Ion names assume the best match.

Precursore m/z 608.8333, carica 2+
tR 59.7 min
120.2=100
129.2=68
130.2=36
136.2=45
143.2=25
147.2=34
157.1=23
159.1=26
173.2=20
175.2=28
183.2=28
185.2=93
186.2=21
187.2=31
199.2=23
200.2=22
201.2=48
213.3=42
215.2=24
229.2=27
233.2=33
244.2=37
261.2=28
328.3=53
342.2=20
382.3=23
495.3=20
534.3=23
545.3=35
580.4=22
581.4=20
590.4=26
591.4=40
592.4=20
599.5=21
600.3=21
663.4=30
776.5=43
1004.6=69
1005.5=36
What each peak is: y1-18 (129.2); y1 (147.2); a2 (185.2); b2 (213.3); y2-17 (244.2); y2 (261.2); b3 (328.3); y4 (534.3); y5 (663.4); y6 (776.5); y8 (1004.6); y8 13C (1005.5)
Match: VLDILEC[+57.0215]LNK
Match confidence: 99%
Modified residues: carbamidomethylation on C7
Elemental formula: C53H93N13O17S
Precursor error: -1.0 ppm
Share of listed intensity explained: 40%
Bonds covered: 7 of 9
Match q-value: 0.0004
Protein match: Serine/threonine-protein phosphatase 2A activator (A0A913Y1C4)
Protein positions: 72-81

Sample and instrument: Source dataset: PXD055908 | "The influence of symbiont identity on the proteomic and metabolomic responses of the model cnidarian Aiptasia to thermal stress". The biological material was derived from Exaiptasia diaphana. Sample conditions: material: host tissue fraction (symbionts removed). Proteins were proteolysed with trypsin. The instrument in this experiment was Orbitrap Fusion Lumos; ions were fragmented by HCD. Low-resolution MS/MS; allow 0.5 m/z on fragment masses.